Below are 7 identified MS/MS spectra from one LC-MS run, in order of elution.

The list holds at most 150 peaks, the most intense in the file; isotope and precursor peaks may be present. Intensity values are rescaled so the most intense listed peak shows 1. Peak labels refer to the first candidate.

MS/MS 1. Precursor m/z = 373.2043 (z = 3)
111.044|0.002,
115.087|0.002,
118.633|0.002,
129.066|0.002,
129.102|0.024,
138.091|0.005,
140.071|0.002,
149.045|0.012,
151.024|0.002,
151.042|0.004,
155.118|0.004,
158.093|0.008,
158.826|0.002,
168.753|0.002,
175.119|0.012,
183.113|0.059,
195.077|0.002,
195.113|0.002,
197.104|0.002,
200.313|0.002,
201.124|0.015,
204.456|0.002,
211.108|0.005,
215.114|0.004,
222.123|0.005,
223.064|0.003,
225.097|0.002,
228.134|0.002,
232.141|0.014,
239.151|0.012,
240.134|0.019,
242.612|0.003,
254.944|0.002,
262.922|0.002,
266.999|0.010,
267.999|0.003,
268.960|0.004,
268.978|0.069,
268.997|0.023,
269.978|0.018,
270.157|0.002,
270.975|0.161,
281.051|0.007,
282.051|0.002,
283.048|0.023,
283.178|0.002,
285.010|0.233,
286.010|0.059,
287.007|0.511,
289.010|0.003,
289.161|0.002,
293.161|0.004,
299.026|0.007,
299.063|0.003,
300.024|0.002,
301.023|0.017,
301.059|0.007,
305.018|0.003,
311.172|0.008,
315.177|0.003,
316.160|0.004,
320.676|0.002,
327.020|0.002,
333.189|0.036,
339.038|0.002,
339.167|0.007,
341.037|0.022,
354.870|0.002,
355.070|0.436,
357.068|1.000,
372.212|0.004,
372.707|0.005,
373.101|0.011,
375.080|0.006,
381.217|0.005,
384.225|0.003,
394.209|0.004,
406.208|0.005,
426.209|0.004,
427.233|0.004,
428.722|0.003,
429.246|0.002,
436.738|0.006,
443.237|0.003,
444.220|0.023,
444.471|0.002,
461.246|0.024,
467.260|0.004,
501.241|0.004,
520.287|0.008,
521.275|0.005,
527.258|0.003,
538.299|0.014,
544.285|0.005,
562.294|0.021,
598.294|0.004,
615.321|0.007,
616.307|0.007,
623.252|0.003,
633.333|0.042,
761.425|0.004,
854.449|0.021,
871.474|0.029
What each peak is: 175.119 = y1 +R; 232.141 = y2 +G; 333.189 = y3 +T; 461.246 = y4 +Q; 562.294 = y5 +T; 633.333 = y6 +A; 761.425 = y7 +K; 381.217 = y7++; 158.093 = y1-NH3; 215.114 = y2-NH3; 315.177 = y3-H2O; 316.160 = y3-NH3; 443.237 = y4-H2O; 444.220 = y4-NH3; 222.123 = y4-H2O++; 544.285 = y5-H2O; 615.321 = y6-H2O; 616.307 = y6-NH3; 871.474 = y8-H2O; 436.738 = y8-NH3++; 211.108 = b2-H2O; 339.167 = b3-H2O; 467.260 = b4-H2O; 538.299 = b5-H2O; 201.124 = a2
Rank 1: EVQKATQTGR
Confidence in the match: good, 90%
Other contenders: n/a

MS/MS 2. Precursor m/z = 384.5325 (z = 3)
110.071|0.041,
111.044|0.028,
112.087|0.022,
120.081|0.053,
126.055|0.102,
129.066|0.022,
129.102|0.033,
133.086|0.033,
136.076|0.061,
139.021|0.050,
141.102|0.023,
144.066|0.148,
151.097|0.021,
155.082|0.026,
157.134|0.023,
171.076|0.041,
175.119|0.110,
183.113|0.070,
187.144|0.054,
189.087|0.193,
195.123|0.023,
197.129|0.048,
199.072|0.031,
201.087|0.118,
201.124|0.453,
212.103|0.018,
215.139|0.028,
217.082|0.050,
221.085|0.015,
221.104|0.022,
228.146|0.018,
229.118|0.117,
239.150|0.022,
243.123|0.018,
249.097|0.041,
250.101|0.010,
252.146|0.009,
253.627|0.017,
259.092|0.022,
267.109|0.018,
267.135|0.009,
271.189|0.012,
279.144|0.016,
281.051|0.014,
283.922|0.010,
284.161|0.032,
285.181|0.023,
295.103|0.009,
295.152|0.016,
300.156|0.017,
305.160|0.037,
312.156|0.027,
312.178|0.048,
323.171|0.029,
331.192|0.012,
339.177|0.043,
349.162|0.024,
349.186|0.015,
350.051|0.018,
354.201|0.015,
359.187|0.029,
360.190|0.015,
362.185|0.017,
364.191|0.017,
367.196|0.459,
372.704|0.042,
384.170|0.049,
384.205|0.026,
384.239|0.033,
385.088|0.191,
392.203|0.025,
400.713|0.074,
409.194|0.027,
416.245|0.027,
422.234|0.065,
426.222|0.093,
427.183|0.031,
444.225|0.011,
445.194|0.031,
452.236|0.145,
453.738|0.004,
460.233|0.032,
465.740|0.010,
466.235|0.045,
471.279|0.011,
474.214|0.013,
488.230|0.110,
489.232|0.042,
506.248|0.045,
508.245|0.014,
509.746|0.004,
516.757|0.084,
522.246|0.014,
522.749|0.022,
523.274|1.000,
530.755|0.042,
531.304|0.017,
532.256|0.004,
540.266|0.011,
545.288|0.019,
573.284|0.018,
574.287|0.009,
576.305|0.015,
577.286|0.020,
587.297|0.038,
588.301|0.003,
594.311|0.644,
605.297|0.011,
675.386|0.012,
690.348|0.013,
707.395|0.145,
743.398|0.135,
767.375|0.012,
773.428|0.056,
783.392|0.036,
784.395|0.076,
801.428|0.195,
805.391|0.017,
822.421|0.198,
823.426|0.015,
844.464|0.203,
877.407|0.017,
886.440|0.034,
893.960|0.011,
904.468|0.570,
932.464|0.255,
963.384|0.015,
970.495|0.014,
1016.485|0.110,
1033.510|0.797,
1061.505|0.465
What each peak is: 175.119 = y1 +R; 312.178 = y2 +H; 426.222 = y3 +N; 523.274 = y4 +P; 594.311 = y5 +A; 707.395 = y6 +I; 354.201 = y6++; 822.421 = y7 +D; 217.082 = b2 +DT; 445.194 = b4 +ID; 295.152 = y2-NH3; 409.194 = y3-NH3; 506.248 = y4-NH3; 253.627 = y4-NH3++; 577.286 = y5-NH3; 805.391 = y7-NH3; 199.072 = b2-H2O; 312.156 = b3-H2O; 427.183 = b4-H2O; 540.266 = b5-H2O; 189.087 = a2; 300.156 = internal DIA; 349.162 = internal PNH; 110.071 = immonium H; 112.087 = immonium R-NH3; 823.426 = y7 iso1
Rank 1: DTIDIAPNHR
Confidence in the match: firm, 99%
Other contenders: n/a
Another precursor seems to contribute: RAMEVRGMEA, 3+, precursor 383.86. Ions: 228.146 = b2; 359.187 = b3; 488.230 = b4; 587.297 = b5; 743.398 = b6

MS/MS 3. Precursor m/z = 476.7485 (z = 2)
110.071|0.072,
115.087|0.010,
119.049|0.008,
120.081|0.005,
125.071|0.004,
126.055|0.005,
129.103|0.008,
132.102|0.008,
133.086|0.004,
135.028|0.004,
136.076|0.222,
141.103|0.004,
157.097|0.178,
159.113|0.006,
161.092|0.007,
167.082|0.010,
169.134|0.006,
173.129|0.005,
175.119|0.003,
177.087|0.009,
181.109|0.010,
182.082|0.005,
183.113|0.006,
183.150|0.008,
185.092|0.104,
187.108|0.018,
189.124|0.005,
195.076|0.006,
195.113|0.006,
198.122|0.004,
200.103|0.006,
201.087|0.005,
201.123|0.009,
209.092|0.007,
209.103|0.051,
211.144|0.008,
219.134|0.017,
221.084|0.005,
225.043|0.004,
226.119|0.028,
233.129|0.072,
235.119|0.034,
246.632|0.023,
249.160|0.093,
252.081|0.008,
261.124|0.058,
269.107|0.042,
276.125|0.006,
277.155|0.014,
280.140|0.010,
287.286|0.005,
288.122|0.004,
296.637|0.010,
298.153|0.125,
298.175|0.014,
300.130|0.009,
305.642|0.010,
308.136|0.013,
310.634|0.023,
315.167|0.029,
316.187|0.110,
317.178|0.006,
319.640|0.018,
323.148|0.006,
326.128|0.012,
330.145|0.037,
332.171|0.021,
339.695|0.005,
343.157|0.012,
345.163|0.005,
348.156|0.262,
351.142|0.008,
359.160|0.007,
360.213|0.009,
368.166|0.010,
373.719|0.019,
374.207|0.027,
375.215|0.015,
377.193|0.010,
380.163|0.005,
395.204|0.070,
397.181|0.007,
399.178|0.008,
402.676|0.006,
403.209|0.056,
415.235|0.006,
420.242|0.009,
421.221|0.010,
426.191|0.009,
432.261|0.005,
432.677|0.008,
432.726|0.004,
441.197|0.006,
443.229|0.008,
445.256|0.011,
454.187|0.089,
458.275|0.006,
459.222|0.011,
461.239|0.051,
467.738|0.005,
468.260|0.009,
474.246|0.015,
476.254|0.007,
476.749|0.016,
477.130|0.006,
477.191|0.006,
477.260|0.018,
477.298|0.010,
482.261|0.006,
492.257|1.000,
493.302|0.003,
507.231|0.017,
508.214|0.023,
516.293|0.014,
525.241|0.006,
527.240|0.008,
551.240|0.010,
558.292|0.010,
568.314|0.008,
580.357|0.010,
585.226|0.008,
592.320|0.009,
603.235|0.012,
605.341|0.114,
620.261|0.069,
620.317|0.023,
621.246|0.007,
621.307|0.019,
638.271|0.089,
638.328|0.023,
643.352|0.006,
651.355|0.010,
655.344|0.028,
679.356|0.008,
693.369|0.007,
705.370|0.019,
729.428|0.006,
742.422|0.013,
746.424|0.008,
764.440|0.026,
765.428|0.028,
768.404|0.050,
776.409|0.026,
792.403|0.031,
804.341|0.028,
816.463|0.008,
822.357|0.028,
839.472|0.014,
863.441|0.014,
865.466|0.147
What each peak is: 161.092 = y2 +AA; 298.153 = y3 +H; 395.204 = y4 +P; 492.257 = y5 +P; 246.632 = y5++; 605.341 = y6 +I; 768.404 = y7 +Y; 185.092 = b2 +SP; 348.156 = b3 +Y; 461.239 = b4 +I; 558.292 = b5 +P; 655.344 = b6 +P; 792.403 = b7 +H; 863.441 = b8 +A; 280.140 = y3-H2O; 377.193 = y4-H2O; 167.082 = b2-H2O; 330.145 = b3-H2O; 443.229 = b4-H2O; 157.097 = a2; 467.738 = prec-H2O++; 476.749 = prec++; 181.109 = internal HA-CO; 183.150 = internal IP-CO; 195.113 = internal PP; 209.103 = internal HA; 211.144 = internal IP; 233.129 = internal PY-CO; 235.119 = internal PH; 249.160 = internal YI-CO; 261.124 = internal PY; 277.155 = internal YI; 332.171 = internal PPH; 374.207 = internal PYI; 403.209 = internal PPHA; 445.256 = internal IPPH; 568.314 = internal PYIPP; 705.370 = internal PYIPPH; 110.071 = immonium H; 136.076 = immonium Y
Rank 1: SPYIPPHAA
Confidence in the match: firm, 99%
Other contenders: n/a

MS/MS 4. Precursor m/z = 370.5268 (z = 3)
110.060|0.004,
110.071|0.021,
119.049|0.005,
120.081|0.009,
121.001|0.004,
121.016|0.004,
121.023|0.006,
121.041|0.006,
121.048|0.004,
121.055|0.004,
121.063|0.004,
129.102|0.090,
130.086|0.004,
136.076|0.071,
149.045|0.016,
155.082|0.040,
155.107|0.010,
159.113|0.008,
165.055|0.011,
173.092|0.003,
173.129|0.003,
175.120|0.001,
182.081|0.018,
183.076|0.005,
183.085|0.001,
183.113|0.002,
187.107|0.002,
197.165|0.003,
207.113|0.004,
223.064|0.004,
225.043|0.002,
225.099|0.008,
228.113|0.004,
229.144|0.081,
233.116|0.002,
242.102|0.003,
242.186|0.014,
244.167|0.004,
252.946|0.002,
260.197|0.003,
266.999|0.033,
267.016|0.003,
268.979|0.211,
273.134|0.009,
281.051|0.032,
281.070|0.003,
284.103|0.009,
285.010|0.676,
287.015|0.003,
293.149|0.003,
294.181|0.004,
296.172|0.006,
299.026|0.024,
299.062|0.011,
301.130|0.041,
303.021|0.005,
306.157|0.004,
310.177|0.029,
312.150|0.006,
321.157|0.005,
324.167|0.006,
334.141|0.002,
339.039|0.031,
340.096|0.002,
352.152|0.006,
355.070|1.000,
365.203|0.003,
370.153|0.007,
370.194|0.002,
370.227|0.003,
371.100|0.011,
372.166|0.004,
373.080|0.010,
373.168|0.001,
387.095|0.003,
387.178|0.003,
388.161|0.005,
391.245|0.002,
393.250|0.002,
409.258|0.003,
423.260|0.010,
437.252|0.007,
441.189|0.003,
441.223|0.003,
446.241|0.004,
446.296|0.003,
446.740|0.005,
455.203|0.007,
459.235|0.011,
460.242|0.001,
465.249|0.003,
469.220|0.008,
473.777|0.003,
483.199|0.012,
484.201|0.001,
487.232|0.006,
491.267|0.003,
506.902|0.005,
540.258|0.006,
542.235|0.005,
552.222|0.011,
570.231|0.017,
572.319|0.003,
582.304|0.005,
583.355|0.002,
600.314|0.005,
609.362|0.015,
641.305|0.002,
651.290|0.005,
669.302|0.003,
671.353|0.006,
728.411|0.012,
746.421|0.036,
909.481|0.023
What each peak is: 182.081 = y1 +Y; 310.177 = y2 +K; 423.260 = y3 +I; 609.362 = y5 +SV; 746.421 = y6 +H; 909.481 = y7 +Y; 293.149 = y2-NH3; 728.411 = y6-H2O; 365.203 = y6-NH3++; 446.241 = y7-H2O++; 183.076 = b2-H2O; 483.199 = b4-H2O; 242.102 = b4-H2O++; 570.231 = b5-H2O; 669.302 = b6-H2O; 173.092 = a2; 110.071 = immonium H; 136.076 = immonium Y; 183.085 = y1 iso1; 484.201 = b4-H2O iso1
Rank 1: EAYHSVIKY
Confidence in the match: good, 90%
Other contenders: n/a

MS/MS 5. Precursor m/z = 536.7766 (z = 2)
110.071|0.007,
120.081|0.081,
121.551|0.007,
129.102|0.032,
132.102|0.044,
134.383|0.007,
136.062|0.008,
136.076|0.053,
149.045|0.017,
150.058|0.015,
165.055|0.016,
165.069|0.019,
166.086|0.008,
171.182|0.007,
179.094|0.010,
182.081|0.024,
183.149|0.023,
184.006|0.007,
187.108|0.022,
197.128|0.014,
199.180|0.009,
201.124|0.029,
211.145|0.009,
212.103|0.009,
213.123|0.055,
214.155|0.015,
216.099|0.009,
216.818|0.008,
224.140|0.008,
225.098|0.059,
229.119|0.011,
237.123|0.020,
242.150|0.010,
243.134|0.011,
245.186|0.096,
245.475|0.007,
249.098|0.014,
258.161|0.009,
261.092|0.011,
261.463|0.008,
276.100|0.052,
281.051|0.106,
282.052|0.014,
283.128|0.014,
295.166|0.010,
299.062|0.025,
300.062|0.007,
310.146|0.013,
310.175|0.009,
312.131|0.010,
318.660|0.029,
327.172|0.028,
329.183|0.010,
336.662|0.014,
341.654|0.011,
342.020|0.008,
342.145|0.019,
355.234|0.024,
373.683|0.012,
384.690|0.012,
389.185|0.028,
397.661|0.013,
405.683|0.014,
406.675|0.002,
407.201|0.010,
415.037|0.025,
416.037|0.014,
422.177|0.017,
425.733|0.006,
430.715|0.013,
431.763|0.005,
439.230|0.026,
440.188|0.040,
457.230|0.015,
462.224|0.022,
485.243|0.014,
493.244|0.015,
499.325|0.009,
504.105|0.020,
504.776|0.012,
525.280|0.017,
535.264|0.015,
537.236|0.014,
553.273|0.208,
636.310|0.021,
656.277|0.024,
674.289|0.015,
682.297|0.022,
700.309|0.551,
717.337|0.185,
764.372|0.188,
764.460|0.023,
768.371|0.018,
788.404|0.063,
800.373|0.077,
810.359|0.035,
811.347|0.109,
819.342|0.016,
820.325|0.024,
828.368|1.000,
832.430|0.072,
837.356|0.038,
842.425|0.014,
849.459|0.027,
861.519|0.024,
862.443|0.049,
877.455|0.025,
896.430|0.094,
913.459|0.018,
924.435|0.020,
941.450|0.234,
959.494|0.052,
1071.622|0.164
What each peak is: 132.102 = y1 +I; 245.186 = y2 +L; 225.098 = b2 +SH; 312.131 = b3 +S; 440.188 = b4 +Q; 553.273 = b5 +L; 700.309 = b6 +M[Oxidation]; 828.368 = b7 +Q; 941.450 = b8 +L; 355.234 = y3-H2O; 422.177 = b4-H2O; 636.310 = b6-CH4SO; 682.297 = b6-H2O; 341.654 = b6-H2O++; 342.145 = b6-NH3++; 764.372 = b7-CH4SO; 810.359 = b7-H2O; 811.347 = b7-NH3; 405.683 = b7-H2O++; 877.455 = b8-CH4SO; 462.224 = b8-H2O++; 525.280 = a5; 800.373 = a7; 913.459 = a8; 504.776 = prec-CH4SO++; 214.155 = internal QL-CO; 216.099 = internal SQ; 242.150 = internal QL; 276.100 = internal M[Oxidation]Q; 329.183 = internal SQL; 389.185 = internal QLM[Oxidation]; 110.071 = immonium H
Rank 1: SHSQLM[Oxidation]QLI
Confidence in the match: firm, 99%
Other contenders: n/a

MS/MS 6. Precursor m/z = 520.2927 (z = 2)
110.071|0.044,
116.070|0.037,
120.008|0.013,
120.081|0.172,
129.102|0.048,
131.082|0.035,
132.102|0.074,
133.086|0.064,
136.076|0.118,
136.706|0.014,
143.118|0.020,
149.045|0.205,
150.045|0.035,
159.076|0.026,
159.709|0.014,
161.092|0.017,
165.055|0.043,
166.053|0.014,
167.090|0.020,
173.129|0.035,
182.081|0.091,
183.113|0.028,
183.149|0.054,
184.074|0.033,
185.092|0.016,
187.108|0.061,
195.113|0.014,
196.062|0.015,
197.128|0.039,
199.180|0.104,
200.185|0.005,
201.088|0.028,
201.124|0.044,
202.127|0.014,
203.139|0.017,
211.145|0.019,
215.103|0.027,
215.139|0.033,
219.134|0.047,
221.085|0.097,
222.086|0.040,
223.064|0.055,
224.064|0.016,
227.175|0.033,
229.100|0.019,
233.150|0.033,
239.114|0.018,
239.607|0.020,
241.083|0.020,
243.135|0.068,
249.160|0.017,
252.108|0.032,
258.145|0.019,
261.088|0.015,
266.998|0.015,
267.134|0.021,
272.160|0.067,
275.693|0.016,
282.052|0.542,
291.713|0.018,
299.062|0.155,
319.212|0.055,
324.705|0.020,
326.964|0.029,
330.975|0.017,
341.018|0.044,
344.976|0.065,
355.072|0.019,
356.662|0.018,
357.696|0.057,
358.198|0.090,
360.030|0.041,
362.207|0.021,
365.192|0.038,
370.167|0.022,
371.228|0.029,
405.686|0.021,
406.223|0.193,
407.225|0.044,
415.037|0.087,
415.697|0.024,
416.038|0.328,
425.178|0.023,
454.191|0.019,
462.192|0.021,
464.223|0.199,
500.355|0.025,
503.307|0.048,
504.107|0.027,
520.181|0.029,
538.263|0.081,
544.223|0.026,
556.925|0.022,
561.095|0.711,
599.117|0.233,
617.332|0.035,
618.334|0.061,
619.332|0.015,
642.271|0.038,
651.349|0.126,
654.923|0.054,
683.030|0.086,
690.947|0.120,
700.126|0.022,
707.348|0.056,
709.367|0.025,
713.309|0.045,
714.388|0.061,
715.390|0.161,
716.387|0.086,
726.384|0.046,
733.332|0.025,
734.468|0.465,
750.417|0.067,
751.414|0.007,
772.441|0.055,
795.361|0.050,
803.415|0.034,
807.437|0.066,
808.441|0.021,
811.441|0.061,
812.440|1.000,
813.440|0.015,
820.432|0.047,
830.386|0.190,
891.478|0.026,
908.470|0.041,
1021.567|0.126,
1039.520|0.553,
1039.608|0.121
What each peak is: 132.102 = y1 +L; 233.150 = y2 +T; 239.114 = b2 +TH; 425.178 = b4 +DA; 538.263 = b5 +L; 651.349 = b6 +I; 750.417 = b7 +V; 807.437 = b8 +G; 215.139 = y2-H2O; 272.160 = y3-H2O; 371.228 = y4-H2O; 110.071 = immonium H; 751.414 = b7 iso1; 808.441 = b8 iso1
Rank 1: THDALIVGTL
Confidence in the match: good, 90%
Other contenders: n/a

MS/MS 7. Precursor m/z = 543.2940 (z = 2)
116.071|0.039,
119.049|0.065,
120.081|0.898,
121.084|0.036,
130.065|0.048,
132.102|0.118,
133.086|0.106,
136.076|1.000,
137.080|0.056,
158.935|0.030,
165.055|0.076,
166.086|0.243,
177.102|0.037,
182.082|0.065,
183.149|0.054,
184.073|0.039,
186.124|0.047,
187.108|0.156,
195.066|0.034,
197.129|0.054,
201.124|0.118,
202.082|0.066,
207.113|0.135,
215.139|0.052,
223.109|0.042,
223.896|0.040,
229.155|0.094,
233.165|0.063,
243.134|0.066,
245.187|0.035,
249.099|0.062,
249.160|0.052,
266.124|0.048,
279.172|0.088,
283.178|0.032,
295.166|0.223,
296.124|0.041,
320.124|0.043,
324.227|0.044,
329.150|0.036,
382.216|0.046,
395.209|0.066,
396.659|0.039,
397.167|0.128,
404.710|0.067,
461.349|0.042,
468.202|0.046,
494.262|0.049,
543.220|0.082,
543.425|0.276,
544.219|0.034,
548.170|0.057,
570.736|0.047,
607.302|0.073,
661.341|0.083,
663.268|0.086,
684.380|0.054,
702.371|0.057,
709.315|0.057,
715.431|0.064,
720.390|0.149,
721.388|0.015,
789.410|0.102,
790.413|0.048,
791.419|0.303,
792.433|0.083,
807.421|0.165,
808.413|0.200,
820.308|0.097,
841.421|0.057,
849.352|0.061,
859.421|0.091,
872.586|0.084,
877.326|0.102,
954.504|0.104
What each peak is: 132.102 = y1 +L; 295.166 = y2 +Y; 266.124 = b2 +QH; 397.167 = b3 +M; 607.302 = b5 +PI; 720.390 = b6 +I; 791.419 = b7 +A; 954.504 = b8 +Y; 249.099 = b2-NH3; 702.371 = b6-H2O; 324.227 = internal PII; 136.076 = immonium Y; 137.080 = immonium Y iso1; 721.388 = b6 iso1
Rank 1: QHMPIIAYL
Confidence in the match: firm, 98%
Other contenders: n/a

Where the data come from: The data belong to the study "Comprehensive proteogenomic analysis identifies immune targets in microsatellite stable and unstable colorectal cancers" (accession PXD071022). The sample was prepared from Homo sapiens. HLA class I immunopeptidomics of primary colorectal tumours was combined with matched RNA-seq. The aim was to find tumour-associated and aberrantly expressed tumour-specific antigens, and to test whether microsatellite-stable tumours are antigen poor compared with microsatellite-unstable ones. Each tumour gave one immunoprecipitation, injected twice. These are peptides measured without any protease digest. Measured on Orbitrap Ascend.